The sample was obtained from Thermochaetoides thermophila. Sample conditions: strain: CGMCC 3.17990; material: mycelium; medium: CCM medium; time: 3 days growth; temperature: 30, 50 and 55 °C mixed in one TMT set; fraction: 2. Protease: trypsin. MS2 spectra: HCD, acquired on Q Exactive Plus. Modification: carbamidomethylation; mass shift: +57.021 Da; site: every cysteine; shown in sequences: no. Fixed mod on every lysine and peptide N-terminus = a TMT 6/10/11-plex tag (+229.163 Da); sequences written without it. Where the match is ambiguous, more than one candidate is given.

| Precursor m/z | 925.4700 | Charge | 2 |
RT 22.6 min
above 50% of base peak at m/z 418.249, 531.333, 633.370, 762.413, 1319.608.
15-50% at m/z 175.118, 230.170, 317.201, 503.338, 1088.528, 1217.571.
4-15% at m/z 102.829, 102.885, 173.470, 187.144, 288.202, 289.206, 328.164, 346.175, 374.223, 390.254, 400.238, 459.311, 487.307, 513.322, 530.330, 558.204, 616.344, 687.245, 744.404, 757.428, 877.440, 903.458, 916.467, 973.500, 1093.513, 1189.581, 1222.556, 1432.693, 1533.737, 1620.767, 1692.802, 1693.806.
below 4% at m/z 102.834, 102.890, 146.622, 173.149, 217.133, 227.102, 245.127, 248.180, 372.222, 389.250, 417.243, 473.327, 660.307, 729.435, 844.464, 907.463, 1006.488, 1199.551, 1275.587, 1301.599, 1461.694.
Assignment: STIPESEDEPFTIR
Confidence: 0.99
Mods: only the fixed ones
Chemical formula: C78[13C]4H129N18[15N]O29
Precursor mass error: -2.9 ppm
Matched intensity: 88%
Cleavages seen: 12 of 13
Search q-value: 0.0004
Organism: Chaetomium thermophilum
Measured neutral mass: 1848.925 Da
Order taken from the database: P10-F11
Annotated peaks:
175.118,y(1)
217.133,int. PF-CO
227.102,int. PE
230.170,whole tag
245.127,int. PF
288.202,y(2)
289.206,a(1)
317.201,b(1)
328.164,int. PFT-H2O
346.175,int. PFT
372.222,y(3)-NH3
389.250,y(3)
390.254,a(2)
400.238,b(2)-H2O
418.249,b(2)
503.338,a(3)
513.322,b(3)-H2O
531.333,b(3)
558.204,int. PESED
616.344,y(5)-NH3
633.370,y(5)
660.307,y(11)++
687.245,int. PESEDE
729.435,a(5)
744.404,y(6)-H2O
757.428,b(5)
762.413,y(6)
844.464,b(6)
877.440,y(7)
916.467,prec-H2O++
973.500,b(7)
1006.488,y(8)
1088.528,b(8)
1093.513,y(9)
1189.581,a(9)
1199.551,b(9)-H2O
1217.571,b(9)
1222.556,y(10)
1301.599,y(11)-H2O
1319.608,y(11)
1432.693,y(12)
1461.694,b(11)
1533.737,y(13)